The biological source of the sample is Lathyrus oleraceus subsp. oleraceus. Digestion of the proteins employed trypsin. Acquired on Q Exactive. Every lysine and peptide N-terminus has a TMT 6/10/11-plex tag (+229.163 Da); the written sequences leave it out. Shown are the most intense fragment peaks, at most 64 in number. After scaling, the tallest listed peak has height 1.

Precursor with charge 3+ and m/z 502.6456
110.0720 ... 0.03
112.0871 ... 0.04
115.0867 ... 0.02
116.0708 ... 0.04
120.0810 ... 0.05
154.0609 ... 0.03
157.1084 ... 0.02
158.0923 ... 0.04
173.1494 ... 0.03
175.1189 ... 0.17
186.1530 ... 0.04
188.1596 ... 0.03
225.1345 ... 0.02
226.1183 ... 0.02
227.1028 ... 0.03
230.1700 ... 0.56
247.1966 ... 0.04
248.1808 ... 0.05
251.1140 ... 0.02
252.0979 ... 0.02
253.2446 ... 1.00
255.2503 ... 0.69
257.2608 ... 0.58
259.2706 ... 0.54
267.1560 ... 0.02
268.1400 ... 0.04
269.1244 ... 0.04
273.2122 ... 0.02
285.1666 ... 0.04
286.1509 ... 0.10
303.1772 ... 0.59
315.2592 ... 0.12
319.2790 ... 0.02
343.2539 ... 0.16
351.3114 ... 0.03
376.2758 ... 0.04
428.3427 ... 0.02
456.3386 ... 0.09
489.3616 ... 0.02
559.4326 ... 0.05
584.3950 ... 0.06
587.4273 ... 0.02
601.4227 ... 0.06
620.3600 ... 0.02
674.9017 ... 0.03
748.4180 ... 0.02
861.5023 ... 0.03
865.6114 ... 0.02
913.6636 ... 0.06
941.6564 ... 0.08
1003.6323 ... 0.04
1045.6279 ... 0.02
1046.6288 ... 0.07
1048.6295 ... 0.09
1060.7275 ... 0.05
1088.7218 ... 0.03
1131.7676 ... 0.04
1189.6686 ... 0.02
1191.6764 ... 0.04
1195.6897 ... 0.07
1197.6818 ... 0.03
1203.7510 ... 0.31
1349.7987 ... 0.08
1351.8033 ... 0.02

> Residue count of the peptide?
8 amino acid residues.

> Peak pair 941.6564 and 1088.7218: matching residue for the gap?
Difference 147.0654, in line with phenylalanine (F) (residue mass 147.0684).

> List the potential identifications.
LLQKFDQR, probability 0.99

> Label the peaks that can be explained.
112.0871: Imm-R-NH3, 120.0810: Imm-F, 157.1084: y1-H2O, 158.0923: y1-NH3, 175.1189: y1, 230.1700: cleaved tag, 285.1666: y2-H2O, 286.1509: y2-NH3, 303.1772: y2, 315.2592: a1, 343.2539: b1, 428.3427: a2, 456.3386: b2, 584.3950: b3, 620.3600: int. KFD, 748.4180: int. QKFD, 913.6636: a4, 941.6564: b4, 1060.7275: a5, 1088.7218: b5, 1203.7510: b6

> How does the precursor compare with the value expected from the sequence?
With a calculated m/z of 502.6450, the error comes to +1.2 ppm.

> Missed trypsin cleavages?
missed=1; after K4.

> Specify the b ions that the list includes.
b1, b2, b3, b4, b5 and b6.

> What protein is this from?
Vicilin (P13918, Pisum sativum), residues 56 to 63; it is shared, with other genes numbering 9.